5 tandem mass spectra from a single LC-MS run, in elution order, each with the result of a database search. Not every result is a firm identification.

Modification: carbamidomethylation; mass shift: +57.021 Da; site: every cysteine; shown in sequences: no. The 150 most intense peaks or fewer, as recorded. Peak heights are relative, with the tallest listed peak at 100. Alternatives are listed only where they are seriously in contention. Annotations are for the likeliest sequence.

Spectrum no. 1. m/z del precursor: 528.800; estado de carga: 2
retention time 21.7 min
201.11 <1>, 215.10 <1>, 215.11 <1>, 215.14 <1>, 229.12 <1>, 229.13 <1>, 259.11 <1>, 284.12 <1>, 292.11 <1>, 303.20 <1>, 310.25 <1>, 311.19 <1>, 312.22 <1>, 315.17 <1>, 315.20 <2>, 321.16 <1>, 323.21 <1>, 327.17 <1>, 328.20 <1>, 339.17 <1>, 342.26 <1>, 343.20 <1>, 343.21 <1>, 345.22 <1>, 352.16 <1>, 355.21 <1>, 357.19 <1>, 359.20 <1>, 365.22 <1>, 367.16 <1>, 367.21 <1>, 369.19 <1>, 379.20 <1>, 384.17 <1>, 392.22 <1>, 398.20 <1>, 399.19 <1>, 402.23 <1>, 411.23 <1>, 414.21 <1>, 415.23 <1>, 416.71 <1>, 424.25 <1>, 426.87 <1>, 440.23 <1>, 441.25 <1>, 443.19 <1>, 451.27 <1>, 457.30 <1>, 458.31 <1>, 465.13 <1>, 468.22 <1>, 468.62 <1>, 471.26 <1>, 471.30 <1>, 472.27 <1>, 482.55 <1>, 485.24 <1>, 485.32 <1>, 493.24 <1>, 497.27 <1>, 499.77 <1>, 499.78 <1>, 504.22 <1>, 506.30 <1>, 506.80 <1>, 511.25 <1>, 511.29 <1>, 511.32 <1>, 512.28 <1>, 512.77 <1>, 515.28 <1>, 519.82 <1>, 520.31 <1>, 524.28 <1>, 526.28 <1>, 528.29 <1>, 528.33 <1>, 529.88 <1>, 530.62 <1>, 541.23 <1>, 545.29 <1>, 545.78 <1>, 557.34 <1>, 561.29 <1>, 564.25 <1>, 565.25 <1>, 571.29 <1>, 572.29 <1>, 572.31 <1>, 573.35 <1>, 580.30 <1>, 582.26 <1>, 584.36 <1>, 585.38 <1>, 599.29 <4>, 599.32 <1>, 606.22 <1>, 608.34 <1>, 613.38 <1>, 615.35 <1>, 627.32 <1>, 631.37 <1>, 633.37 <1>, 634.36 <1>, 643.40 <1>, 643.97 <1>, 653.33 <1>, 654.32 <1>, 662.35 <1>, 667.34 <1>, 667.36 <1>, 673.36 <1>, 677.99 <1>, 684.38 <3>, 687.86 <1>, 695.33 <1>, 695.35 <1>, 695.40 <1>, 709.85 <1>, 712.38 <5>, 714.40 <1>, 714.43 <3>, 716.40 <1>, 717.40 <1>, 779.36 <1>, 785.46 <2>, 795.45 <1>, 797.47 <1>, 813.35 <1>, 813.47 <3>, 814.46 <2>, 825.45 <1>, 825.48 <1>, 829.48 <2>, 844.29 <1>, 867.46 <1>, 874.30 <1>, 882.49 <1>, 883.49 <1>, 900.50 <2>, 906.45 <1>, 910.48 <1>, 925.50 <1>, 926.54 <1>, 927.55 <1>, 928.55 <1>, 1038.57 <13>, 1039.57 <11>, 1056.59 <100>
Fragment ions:
  345.22 y3
  458.31 y4
  714.43 y7
  785.46 y8
  900.50 y9
  414.21 b4
  485.24 b5
  599.29 b6
  712.38 b7
  825.45 b8
  882.49 b9
  328.20 y3-NH3
  468.22 b5-NH3
  582.26 b6-NH3
  695.35 b7-NH3
  684.38 a7
  797.47 a8
  1056.59 prec
  883.49 b9 13C
ID: RDAAANLIGR
Reliability: 90%
Modified residues: none
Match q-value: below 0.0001
Protein match: N-carbamoyl-L-amino acid hydrolase (CCNA_02686, A0A0H3CAG9)
Protein positions: 59-68
Stretches of unproven order: none

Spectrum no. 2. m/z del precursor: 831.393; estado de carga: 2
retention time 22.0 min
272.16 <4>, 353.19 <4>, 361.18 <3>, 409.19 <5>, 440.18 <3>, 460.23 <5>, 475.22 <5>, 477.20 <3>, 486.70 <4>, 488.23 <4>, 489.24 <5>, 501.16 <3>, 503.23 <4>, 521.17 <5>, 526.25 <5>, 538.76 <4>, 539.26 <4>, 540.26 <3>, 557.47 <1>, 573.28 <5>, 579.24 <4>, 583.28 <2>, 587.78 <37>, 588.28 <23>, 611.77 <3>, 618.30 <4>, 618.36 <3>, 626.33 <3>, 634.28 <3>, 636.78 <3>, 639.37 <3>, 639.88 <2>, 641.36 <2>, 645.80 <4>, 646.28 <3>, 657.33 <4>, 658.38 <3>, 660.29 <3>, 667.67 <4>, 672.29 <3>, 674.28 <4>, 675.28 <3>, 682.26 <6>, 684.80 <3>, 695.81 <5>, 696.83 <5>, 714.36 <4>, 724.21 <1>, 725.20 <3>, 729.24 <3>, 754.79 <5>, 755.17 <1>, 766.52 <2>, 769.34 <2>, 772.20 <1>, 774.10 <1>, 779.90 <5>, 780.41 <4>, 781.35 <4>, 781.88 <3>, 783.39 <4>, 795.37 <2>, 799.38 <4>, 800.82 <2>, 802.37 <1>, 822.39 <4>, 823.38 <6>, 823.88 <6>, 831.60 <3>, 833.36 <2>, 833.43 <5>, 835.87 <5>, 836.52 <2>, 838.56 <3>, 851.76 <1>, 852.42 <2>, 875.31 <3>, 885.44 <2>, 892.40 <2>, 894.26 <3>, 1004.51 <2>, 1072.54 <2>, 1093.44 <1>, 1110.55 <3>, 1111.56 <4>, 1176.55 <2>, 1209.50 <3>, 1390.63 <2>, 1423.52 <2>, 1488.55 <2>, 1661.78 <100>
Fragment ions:
  409.19 y3
  802.37 y6
  475.22 y7++
  539.26 y8++
  587.78 y9++
  1390.63 y11
  695.81 y11++
  272.16 b3
  488.23 b5
  885.44 y7-CH4SO
  1110.55 y9-CH4SO
  636.78 y10-NH3++
  618.30 b11-H2O++
  822.39 prec-H2O++
  1661.78 prec
  588.28 y9++ 13C
ID: TGITDPQFQHQM[Oxidation]SR
Reliability: 80%

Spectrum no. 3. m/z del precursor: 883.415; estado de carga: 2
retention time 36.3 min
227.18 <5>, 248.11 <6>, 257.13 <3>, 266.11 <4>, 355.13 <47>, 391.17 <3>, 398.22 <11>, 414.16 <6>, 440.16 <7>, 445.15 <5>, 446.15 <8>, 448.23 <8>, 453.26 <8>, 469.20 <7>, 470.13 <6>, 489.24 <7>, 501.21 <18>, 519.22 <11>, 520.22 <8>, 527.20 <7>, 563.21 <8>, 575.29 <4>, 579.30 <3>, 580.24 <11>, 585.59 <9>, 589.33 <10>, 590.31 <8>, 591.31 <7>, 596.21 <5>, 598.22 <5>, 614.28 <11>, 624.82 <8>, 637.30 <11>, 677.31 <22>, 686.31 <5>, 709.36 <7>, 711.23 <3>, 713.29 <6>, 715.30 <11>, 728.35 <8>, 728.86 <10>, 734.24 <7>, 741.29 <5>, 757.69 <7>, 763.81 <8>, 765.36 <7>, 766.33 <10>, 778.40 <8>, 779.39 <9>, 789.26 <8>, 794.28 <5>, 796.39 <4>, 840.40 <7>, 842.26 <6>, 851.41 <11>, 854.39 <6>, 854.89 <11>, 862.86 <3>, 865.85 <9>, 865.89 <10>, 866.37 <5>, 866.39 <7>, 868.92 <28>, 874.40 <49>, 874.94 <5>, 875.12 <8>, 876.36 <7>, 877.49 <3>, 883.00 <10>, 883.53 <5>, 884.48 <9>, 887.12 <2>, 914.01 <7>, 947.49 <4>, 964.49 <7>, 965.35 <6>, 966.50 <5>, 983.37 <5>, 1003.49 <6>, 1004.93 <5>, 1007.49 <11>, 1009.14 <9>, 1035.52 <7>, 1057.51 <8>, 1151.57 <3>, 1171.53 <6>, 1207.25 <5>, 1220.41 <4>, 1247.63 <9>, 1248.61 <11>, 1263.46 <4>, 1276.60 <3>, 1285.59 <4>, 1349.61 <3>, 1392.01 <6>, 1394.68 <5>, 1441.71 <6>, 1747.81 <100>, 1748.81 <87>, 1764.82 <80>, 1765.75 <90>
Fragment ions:
  851.41 y7
  964.49 y8
  1035.52 y9
  1247.63 y11
  1394.68 y12
  257.13 b2
  519.22 b4
  355.13 b3-NH3
  501.21 b4-H2O
  713.29 b6-H2O
  874.40 prec-H2O++
ID: QQDFPDAIDFHAAYK
Reliability: 90%
Modified residues: none
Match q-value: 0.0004
Protein match: Oxygen-dependent coproporphyrinogen-III oxidase (hemF, B8GZX1)
Protein positions: 150-164
Stretches of unproven order: P5-D6, D9-K15

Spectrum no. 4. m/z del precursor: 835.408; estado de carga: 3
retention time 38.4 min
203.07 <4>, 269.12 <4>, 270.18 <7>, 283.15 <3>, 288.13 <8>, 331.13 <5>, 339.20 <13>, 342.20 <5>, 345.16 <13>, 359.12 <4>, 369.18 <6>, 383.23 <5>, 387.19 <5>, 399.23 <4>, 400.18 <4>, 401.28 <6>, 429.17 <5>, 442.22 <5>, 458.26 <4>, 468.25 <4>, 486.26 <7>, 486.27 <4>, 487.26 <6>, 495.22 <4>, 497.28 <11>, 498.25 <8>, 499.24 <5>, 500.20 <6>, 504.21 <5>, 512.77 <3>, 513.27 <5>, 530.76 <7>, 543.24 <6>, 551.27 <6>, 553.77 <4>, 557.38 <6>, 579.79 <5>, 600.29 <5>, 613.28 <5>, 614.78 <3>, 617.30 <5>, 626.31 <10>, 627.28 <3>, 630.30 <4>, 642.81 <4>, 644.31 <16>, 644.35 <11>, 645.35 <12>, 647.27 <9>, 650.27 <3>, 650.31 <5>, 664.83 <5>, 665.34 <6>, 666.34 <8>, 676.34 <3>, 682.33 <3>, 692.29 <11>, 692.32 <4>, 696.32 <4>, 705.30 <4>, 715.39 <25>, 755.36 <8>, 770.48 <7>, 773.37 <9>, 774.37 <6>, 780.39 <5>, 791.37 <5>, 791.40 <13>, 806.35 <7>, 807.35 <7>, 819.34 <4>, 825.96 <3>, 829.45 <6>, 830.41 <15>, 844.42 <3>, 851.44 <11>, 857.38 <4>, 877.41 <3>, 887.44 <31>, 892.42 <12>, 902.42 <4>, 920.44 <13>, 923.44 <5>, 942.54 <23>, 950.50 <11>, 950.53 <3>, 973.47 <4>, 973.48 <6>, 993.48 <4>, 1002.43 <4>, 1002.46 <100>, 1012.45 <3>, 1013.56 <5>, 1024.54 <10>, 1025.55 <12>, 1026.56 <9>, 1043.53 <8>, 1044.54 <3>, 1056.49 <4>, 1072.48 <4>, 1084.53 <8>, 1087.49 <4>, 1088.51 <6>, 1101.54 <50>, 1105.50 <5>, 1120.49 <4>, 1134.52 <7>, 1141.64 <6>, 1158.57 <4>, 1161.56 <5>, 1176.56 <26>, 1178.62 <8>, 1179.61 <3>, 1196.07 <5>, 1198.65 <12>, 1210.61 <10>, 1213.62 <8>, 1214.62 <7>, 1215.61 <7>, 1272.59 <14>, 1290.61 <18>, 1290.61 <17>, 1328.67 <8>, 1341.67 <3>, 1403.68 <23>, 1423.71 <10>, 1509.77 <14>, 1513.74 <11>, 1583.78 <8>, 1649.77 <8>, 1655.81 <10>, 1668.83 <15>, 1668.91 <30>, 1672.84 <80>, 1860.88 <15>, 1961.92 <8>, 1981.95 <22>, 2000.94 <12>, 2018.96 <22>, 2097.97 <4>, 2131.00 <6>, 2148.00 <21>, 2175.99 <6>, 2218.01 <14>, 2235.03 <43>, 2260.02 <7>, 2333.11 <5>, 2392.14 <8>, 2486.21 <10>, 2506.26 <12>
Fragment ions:
  383.23 y3
  497.28 y5
  644.35 y6
  715.39 y7
  830.41 y8
  887.44 y9
  1002.46 y10
  1101.54 y11
  551.27 y11++
  1328.67 y13
  664.83 y13++
  1513.74 y15
  1961.92 y19
  2018.96 y20
  2148.00 y21
  2235.03 y22
  1196.07 y24++
  270.18 b3
  486.26 b5
  791.40 b8
  920.44 b9
  1105.50 b11
  1176.56 b12
  1290.61 b13
  1403.68 b14
  1860.88 b19
  2000.94 y20-H2O
  2131.00 y21-NH3
  2218.01 y22-NH3
  339.20 b4-H2O
  468.25 b5-H2O
  626.31 b7-H2O
  902.42 b9-H2O
  973.47 b10-H2O
  1088.51 b11-NH3
  1272.59 b13-H2O
  458.26 a5
  359.12 internal-DGDA
  665.34 y13++ 13C
ID: LGVSEGTFEANANLVDGDAFGGHVK
Reliability: 50%
Could also be: IGVSEGTFEANANLVDGDAFGGHVK 50%
Mass alone cannot separate the I and L versions.
Probably co-isolated: LLDQGQAGDNVGVLLR (2+, m/z 834.46): y3 401.28, y5 557.38, y7 770.48, y9 942.54, y11 1141.64, y12 1198.65

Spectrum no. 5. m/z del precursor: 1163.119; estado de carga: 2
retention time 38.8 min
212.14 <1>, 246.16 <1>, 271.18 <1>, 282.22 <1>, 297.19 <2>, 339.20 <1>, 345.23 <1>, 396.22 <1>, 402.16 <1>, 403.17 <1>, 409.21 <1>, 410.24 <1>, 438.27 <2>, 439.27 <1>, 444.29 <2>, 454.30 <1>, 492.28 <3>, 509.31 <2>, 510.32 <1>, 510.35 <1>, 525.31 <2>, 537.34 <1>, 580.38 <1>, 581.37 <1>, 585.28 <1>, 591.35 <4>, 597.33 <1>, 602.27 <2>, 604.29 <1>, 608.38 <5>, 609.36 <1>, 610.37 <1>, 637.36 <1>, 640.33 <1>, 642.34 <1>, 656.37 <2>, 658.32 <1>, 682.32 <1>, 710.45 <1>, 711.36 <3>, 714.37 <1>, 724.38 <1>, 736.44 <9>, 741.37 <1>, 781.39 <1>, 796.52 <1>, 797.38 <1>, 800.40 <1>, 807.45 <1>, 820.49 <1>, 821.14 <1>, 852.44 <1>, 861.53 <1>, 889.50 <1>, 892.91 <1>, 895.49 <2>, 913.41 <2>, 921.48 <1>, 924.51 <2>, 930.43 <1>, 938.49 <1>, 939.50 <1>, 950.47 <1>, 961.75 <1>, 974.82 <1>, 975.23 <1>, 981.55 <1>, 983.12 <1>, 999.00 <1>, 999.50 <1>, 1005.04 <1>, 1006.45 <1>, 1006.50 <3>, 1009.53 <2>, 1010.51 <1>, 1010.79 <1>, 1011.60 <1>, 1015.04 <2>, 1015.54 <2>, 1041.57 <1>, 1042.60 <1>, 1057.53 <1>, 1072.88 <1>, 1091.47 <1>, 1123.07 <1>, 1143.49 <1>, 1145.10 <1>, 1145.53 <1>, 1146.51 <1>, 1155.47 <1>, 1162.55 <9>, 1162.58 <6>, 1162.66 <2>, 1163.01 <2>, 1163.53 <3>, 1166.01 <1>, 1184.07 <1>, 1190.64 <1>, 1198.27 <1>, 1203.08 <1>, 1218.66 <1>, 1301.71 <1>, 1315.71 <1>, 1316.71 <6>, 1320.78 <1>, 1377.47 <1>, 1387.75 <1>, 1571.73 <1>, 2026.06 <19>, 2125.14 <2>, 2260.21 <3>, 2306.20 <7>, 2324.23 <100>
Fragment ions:
  246.16 y2
  345.23 y3
  444.29 y4
  1006.50 y10
  1218.66 y12
  1315.71 y13
  2026.06 y20
  2125.14 y21
  396.22 b4
  509.31 b5
  608.38 b6
  736.44 b7
  938.49 b9
  1009.53 b10
  1041.57 y11-CH4SO
  1005.04 y20-NH3++
  492.28 b5-NH3
  591.35 b6-NH3
  921.48 b9-NH3
  1301.71 b13-NH3
  271.18 a3
  2324.23 prec
  438.27 internal-PLVQ
  525.31 internal-PLVQS
  640.33 internal-PLVQSD
  510.32 b5 13C
  939.50 b9 13C
  1316.71 y13 13C
ID: QAVPLVQSDAPLVGTGM[Oxidation]EAVVAR isolated at M+1
Reliability: 90%
Modified residues: oxidation on M17
Stretches of unproven order: Q1-A2, S8-D9, L12-V13, G14-A19, A22-R23

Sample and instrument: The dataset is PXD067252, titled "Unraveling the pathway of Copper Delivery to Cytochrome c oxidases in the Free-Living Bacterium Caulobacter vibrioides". Sample organism: Caulobacter vibrioides NA1000. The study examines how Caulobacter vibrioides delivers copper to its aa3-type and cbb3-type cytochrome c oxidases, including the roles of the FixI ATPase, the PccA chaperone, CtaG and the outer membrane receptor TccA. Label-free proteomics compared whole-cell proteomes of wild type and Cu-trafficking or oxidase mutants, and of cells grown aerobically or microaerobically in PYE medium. The enzyme used for digestion was trypsin. Measurements were performed with timsTOF Pro as the instrument.